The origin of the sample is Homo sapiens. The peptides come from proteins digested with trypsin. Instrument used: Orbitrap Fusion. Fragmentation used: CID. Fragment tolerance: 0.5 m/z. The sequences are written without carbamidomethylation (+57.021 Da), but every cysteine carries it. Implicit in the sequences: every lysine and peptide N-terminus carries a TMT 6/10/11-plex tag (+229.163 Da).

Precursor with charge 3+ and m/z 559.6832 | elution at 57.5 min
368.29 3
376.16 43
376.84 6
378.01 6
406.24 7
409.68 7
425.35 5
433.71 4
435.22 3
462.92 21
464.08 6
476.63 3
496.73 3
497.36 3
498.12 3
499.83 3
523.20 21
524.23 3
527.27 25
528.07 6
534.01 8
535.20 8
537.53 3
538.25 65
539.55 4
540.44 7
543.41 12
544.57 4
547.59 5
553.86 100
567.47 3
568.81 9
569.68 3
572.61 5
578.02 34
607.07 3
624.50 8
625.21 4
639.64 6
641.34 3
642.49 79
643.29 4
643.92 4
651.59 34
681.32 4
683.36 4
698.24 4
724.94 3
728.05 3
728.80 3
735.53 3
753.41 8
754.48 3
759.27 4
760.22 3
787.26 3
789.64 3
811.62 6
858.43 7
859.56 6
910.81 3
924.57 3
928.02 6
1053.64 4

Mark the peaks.
376.16 -> y1 | 523.20 -> y2 | 624.50 -> y3 | 753.41 -> y4 | 811.62 -> b6 | 924.57 -> b7 | 462.92 -> b7++ | 1053.64 -> b8 | 527.27 -> b8++ | 578.02 -> b9++ | 651.59 -> b10++ | 568.81 -> b9-H2O++ | 642.49 -> b10-H2O++ | 553.86 -> precursor-H2O+++ | 524.23 -> y2 isotope | 754.48 -> y4 isotope

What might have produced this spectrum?
LGANILLETFK
Match probability: 0.99